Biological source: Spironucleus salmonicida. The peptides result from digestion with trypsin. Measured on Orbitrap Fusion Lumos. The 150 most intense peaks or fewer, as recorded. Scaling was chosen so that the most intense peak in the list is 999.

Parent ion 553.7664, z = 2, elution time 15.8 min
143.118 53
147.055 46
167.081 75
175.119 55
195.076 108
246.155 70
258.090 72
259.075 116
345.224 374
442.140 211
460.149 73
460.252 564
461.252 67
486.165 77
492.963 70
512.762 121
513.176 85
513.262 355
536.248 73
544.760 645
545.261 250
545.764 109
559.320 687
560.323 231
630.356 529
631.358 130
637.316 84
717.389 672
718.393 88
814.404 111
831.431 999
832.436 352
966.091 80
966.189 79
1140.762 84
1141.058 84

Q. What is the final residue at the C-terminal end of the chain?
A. Arginine (R).

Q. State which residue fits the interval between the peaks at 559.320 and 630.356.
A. Between the peaks lies a gap of 71.036, matching alanine (A), for which the residue mass is 71.037.

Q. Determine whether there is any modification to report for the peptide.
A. Yes, it is modified: oxidation on M2.

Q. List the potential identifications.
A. QM[+15.9949]NSAVDVAR (99%)

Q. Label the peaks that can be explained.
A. 175.119 is y(1), 246.155 is y(2), 258.090 is b(2)-H2O, 259.075 is b(2)-NH3, 345.224 is y(3), 460.149 is b(4)-NH3, 460.252 is y(4), 461.252 is y(4) 13C, 544.760 is precursor-H2O(2+), 545.261 is precursor-H2O(2+) 13C, 545.764 is precursor-H2O(2+) 13C2, 559.320 is y(5), 560.323 is y(5) 13C, 630.356 is y(6), 631.358 is y(6) 13C, 717.389 is y(7), 718.393 is y(7) 13C, 814.404 is y(8)-NH3, 831.431 is y(8), 832.436 is y(8) 13C

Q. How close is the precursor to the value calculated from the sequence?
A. Calc. m/z 553.7666, error -0.3 ppm.

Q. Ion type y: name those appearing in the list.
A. y1, y2, y3, y4, y5, y6, y7 and y8.

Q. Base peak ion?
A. The ion at m/z 831.431 is y(8), corresponding to the last 8 residues (NSAVDVAR), charge 1+.

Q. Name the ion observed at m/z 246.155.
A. It is y(2) at m/z 246.155: the last 2 residues (AR), charge 1+.